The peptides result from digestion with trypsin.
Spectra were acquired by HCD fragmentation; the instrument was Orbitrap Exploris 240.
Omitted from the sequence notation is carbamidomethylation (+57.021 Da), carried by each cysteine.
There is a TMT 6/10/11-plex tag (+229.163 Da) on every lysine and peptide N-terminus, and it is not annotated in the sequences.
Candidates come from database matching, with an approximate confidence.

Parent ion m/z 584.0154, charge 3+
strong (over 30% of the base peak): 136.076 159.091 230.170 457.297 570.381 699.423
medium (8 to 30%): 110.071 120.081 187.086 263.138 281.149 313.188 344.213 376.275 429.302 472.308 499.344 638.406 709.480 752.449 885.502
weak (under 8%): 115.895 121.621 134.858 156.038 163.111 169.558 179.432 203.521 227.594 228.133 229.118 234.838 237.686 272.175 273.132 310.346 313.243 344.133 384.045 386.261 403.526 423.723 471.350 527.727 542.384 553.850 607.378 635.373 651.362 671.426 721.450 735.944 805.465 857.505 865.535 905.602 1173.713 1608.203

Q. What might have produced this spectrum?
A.
#1 NLIEWLNKYV | confident, 99%

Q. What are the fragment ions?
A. 699.423 = b4, 159.091 = Imm-W, 457.297 = b2, 230.170 = intact tag, 136.076 = Imm-Y, 570.381 = b3, 752.449 = y4, 472.308 = int. NK, 263.138 = y2-H2O, 885.502 = b5, 344.213 = b1, 429.302 = a2, 638.406 = y3, 281.149 = y2, 635.373 = int. NKY, 671.426 = a4, 542.384 = a3, 865.535 = y5, 857.505 = a5, 228.133 = int. LN

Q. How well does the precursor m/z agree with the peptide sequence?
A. Calculated m/z: 584.0150; error: +0.7 ppm.

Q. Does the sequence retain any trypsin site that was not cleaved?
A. 1 missed, following K8.

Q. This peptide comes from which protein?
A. Carboxymethylenebutenolidase homolog (Cmbl, Q8R1G2), residues 236 to 245.

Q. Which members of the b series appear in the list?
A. b1, b2, b3, b4 and b5.